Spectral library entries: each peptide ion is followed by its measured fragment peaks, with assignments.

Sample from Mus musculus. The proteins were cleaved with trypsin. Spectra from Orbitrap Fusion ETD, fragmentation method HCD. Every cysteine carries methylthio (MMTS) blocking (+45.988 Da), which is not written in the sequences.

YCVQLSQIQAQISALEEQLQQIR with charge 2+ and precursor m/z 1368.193
1997.09=12.5
1870.07=9.5
1869.03=17.1
1868.05=9.6 <y16>
1755.96=32.1
1754.93=23.2 <y15>
1737.92=13.9 <y15-NH3>
1627.88=28.0 <y14 iso1>
1626.88=25.8 <y14>
1619.82=9.4
1556.84=21.8 <y13 iso1>
1555.84=18.9 <y13>
1427.79=27.9 <y12>
1370.67=9.6
1314.70=75.6 <y11>
1227.67=30.3 <y10>
1157.64=25.5 <y9 iso1>
1156.63=24.4 <y9>
1150.67=13.0
1043.55=34.5 <y8>
1037.58=19.7
983.46=9.2
970.49=14.4
924.49=23.9
914.51=33.7 <y7>
884.47=12.0
883.47=10.9
868.42=8.4
785.47=19.5 <y6>
777.43=10.9
769.43=12.7 <y13-H2O++>
664.35=7.6
657.40=18.9 <y5>
656.34=12.9
655.28=18.7
549.32=11.4
544.32=21.1 <y4>
542.19=19.7
539.33=8.7
528.28=11.3
431.16=15.2
416.26=19.2 <y3>
370.36=7.8
329.18=12.6 <int. QLS>
313.18=6.9
311.17=10.1 <int. QLS-H2O>
288.20=8.9 <y2>
245.39=6.0
242.15=15.5 <int. QL>
219.15=6.2
216.10=13.5 <int. SQ>
206.09=6.3
204.40=6.4
204.09=9.9
200.10=6.7
175.12=32.6 <y1>
173.58=100.0
167.87=6.7
148.05=5.0
140.20=5.5
138.05=12.2
136.08=8.1 <imm Y>
125.49=5.9
120.08=9.4
Confidence: confident